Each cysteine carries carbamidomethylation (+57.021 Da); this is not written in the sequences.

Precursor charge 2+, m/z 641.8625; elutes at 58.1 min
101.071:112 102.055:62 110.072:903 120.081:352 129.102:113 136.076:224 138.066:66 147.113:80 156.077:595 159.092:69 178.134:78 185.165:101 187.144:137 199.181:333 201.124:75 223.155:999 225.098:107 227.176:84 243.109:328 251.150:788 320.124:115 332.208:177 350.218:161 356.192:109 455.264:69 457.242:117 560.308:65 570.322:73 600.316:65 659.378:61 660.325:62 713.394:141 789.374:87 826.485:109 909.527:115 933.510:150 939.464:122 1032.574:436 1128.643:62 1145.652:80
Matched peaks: {"156.08": "y1 +H", "243.11": "y2 +S", "356.19": "y3 +L", "457.24": "y4 +T", "570.32": "y5 +L", "933.51": "y8 +SYL", "1032.57": "y9 +V", "1145.65": "y10 +I", "251.15": "b2 +HI", "350.22": "b3 +V", "600.32": "b5 +SY", "713.39": "b6 +L", "826.49": "b7 +L", "138.07": "y1-H2O", "225.10": "y2-H2O", "332.21": "b3-H2O", "909.53": "b8-H2O", "455.26": "b8-H2O²⁺", "223.16": "a2", "199.18": "internal LL-CO", "201.12": "internal LS", "227.18": "internal LL", "110.07": "imm(H)", "136.08": "imm(Y)"}
Likeliest peptide: HIVSYLLTLSH, probability 0.99
Share of listed intensity explained: 79%
Organism: Homo sapiens
Stretches of unproven order: S4-Y5

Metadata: The sample material stems from Homo sapiens. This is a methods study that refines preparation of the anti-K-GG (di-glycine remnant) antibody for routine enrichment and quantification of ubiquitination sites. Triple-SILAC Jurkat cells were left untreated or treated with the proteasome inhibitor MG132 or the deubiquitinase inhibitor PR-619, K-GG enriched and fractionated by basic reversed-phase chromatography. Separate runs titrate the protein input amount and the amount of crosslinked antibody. Experimental condition: strain: Jurkat; extract: K-GG peptide immunoprecipitation; method: SILAC triple labelling (light/medium/heavy), basic reversed-phase fractionation; fraction: basic reversed-phase fraction 4. Fragmentation mode: HCD.